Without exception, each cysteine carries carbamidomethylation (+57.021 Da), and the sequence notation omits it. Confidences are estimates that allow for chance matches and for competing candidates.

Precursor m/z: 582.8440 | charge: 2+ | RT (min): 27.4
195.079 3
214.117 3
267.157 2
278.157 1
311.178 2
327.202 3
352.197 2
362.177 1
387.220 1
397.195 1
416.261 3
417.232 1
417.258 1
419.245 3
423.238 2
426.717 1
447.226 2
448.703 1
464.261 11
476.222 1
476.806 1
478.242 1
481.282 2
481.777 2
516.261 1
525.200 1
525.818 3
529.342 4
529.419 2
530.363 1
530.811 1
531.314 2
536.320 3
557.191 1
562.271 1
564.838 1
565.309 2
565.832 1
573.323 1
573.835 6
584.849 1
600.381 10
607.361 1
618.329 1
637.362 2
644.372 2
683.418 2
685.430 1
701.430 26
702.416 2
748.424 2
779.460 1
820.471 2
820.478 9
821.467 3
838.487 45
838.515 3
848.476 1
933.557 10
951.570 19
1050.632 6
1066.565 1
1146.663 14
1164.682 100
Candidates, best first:
* NVIHTALLAGR (0.99)
Formula: C51H89N17O14
Monoisotopic mass: 1163.6775 Da
Backbone bonds with an ion: 8 of 10
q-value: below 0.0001
Taxon: Caulobacter vibrioides
Observed mass: 1163.673 Da
Peptide ends: one end was not made by the enzyme
Peak assignments: 214.117 -> b2; 327.202 -> b3; 352.197 -> internal IHT; 416.261 -> y4; 464.261 -> b4; 525.818 -> y10^2; 529.342 -> y5; 565.309 -> b5; 573.835 -> prec-H2O^2; 600.381 -> y6; 618.329 -> b6-H2O; 683.418 -> y7-H2O; 701.430 -> y7; 820.478 -> y8-H2O; 821.467 -> y8-NH3; 838.487 -> y8; 933.557 -> b9; 951.570 -> y9; 1050.632 -> y10; 1164.682 -> prec

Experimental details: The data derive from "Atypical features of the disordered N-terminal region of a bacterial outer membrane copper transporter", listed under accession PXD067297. Origin (species): Caulobacter vibrioides NA1000. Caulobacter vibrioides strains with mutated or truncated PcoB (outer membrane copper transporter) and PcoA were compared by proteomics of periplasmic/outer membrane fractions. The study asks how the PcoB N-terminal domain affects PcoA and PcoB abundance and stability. Conditions of this sample: strain: NA1000; medium: PYE. The peptides come from proteins digested with trypsin. Analysis was carried out on timsTOF Pro.